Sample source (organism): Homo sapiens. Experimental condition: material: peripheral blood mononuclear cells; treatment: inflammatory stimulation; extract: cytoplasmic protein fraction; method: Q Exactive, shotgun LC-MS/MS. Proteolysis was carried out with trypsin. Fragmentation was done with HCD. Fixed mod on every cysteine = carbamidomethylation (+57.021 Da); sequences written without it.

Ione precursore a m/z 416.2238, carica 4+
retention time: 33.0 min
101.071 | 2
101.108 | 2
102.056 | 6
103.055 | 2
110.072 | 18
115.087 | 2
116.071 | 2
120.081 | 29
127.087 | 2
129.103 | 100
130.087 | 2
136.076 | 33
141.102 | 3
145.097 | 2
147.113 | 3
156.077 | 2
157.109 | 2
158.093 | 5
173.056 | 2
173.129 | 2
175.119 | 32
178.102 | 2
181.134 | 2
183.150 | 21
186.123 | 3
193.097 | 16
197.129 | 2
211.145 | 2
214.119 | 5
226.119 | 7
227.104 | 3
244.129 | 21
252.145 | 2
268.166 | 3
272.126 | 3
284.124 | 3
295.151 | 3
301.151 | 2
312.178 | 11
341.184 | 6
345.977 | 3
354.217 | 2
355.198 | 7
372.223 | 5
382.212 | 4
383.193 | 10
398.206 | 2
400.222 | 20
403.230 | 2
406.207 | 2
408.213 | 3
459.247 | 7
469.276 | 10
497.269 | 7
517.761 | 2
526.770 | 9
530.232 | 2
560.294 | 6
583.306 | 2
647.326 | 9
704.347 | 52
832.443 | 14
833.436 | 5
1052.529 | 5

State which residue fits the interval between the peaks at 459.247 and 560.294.
Observed difference: 101.047. Matching residue: threonine (T). Residue mass: 101.048.

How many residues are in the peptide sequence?
15 residues long.

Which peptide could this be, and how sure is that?
KDGVPIGYKGSTFHR
P(correct): 0.99
Next best: none close

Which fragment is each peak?
101.108 a1
110.072 Imm-H
120.081 Imm-F
136.076 Imm-Y
157.109 y1-H2O
158.093 y1-NH3
173.056 DG internal
175.119 y1
183.150 PI-CO internal
186.123 KG internal
197.129 VP internal
211.145 PI internal
226.119 b2-H2O
227.104 b2-NH3
244.129 b2
268.166 PIG internal
272.126 DGV internal
284.124 b3-NH3
295.151 y2-NH3
301.151 b3
312.178 y2
372.223 a4
382.212 b4-H2O
383.193 b4-NH3
400.222 b4
406.207 GYKG internal
408.213 y7-NH3^2+
459.247 y3
469.276 a5
497.269 b5
517.761 y9-H2O^2+
526.770 y9^2+
560.294 y4
583.306 y10^2+
647.326 y5
704.347 y6
832.443 y7
1052.529 y9

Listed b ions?
b2, b3, b4 and b5.

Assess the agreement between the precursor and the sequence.
The computed m/z is 416.2244; the error is therefore -1.5 ppm.

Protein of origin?
Peptidyl-prolyl cis-trans isomerase H (PPIH, O43447), residues 53 to 67.

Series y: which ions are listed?
y1, y2, y3, y4, y5, y6, y7, y9 and y10.